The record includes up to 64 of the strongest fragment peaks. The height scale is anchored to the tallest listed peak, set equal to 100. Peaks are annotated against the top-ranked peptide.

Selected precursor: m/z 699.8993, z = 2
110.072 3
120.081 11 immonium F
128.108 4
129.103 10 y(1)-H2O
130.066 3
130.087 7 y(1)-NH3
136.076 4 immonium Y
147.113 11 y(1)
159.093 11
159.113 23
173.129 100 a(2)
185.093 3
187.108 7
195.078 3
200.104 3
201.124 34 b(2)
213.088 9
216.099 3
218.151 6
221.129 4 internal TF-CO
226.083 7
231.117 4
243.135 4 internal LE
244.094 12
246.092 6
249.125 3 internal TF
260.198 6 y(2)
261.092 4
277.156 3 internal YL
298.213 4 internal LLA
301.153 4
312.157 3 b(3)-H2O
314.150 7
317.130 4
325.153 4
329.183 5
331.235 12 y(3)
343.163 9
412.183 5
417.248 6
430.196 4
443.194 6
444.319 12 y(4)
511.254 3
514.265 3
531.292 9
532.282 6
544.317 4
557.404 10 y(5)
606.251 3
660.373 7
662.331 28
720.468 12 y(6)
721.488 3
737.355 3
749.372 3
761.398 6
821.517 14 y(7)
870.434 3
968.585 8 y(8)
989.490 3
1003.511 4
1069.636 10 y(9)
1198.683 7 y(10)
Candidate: SLETFTYLLALK
Probability correct: 99%
Other contenders: nothing close
Mods: none | Theoretical neutral mass: 1397.7806 Da | Intensity explained: 53% | Backbone bonds with an ion: 10 of 11 | Species: Homo sapiens | Neutral mass: 1397.784 Da

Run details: Organism of origin: Homo sapiens. Fragmented using HCD.